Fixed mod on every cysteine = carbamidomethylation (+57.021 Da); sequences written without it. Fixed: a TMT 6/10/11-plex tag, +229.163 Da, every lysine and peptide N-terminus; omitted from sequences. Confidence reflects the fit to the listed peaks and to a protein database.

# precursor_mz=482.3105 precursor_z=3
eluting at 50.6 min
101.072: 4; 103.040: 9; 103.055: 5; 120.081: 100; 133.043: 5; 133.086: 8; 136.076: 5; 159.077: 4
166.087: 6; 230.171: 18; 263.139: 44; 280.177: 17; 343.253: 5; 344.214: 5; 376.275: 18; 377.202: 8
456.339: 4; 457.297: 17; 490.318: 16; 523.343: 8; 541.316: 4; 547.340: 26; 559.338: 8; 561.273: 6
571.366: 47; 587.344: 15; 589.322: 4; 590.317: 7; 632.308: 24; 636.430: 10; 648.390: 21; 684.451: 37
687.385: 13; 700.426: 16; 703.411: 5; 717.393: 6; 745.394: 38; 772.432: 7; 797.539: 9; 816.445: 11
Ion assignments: 376.275 is y1, 490.318 is y2, 547.340 is y3, 648.390 is y4, 343.253 is b1, 456.339 is b2, 571.366 is b3, 684.451 is b4, 797.539 is b5, 230.171 is tag ion
Candidates:
1. LIDLLTGNK (prob. 0.99)
Modifications: only the fixed ones
Formula: C60[13C]8H119N13[15N]2O18
Monoisotopic mass: 1443.9067 Da
Error: +2.1 ppm
Backbone bonds with an ion: 8 of 8
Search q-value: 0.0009
Source protein: Sterile alpha motif domain containing 9 (Samd9, A0A0G2JVW6)
Taxon: Rattus norvegicus
Observed mass: 1443.910 Da
Order not shown by the fragments: none

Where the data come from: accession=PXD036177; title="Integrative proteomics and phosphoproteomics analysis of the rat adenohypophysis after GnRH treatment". Species: Rattus norvegicus. Sample conditions: material: adenohypophysis; multiplexed conditions: negative control and GnRH (gonadorelin) treated. Digest: trypsin. Instrument: Q Exactive HF (fragmentation by HCD).